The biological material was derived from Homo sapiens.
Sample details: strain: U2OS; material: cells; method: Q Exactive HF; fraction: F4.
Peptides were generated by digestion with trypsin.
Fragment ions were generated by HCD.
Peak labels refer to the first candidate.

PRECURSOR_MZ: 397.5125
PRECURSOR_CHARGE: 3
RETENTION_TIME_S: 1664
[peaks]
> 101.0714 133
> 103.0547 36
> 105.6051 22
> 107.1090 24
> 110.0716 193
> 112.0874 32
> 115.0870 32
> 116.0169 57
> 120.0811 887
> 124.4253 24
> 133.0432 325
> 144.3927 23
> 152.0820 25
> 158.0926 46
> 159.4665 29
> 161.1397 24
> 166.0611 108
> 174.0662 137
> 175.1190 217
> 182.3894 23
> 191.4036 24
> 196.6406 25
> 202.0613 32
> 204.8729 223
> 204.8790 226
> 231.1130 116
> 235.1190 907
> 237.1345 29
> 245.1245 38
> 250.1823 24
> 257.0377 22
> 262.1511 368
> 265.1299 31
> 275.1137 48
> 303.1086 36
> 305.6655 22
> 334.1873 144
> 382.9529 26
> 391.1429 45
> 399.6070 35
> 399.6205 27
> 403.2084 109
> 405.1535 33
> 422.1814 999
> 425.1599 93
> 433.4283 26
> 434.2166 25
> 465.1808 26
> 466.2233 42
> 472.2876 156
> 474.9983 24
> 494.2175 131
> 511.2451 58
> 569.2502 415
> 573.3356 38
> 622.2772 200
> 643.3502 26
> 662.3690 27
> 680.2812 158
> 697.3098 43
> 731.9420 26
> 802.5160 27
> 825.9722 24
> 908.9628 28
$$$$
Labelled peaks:
175.12  y1
262.15  y2
422.18  y3
569.25  y4
697.31  y5
235.12  b2
334.19  b3
494.22  b4
622.28  b5
158.09  y1-NH3
245.12  y2-NH3
405.15  y3-NH3
680.28  y5-NH3
466.22  a4
237.13  internal HV
101.07  Imm-Q
110.07  Imm-H
112.09  Imm-R-NH3
120.08  Imm-F
133.04  Imm-C(cam)
Sequences that fit:
#1 PHVC[+57.0215]QFC[+57.0215]SR - firm, 99%
Chemical formula: C49H75N17O14S2; Calculated monoisotopic mass: 1189.5121 Da; Source protein: Transcription factor E4F1 (E4F1, Q66K89); Neutral mass: 1189.516 Da